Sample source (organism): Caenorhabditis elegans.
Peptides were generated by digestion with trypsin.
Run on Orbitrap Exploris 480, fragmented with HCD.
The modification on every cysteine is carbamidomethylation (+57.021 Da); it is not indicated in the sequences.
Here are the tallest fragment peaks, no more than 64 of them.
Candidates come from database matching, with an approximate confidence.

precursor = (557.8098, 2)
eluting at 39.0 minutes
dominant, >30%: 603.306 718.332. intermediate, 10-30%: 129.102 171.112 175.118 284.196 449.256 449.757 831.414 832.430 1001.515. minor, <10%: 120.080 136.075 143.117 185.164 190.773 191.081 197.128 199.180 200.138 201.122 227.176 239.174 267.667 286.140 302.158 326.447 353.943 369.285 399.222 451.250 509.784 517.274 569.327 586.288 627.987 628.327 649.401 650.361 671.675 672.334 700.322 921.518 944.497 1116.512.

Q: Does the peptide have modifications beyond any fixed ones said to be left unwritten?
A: No, there is none to report.

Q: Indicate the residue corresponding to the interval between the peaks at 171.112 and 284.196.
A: The gap amounts to 113.084; the matching residue is leucine or isoleucine (L/I) at residue mass 113.084.

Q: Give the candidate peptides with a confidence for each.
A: LGLLDPTTER
How sure: firm
Alternative assignments: none in contention

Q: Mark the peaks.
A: a_2 143.117, b_2 171.112, y_1 175.118, int LL-28 199.180, int LL 227.176, b_3 284.196, y_5^2+ 302.158, int GLLD 399.222, y_5 603.306, y_6-18 700.322, y_6 718.332, y_7 831.414, y_8 944.497, y_9 1001.515

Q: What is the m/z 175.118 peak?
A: The peak at m/z 175.118 belongs to y_1, i.e. the last residue (R), charge 1+.

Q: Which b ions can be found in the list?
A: b2 and b3.

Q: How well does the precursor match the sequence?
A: Theoretical m/z = 557.8088, thus error = +1.8 ppm.

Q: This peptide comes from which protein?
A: Probable RNA methyltransferase Y17G7B.18 (Y17G7B.18, Q9U2R0), residues 47 to 56.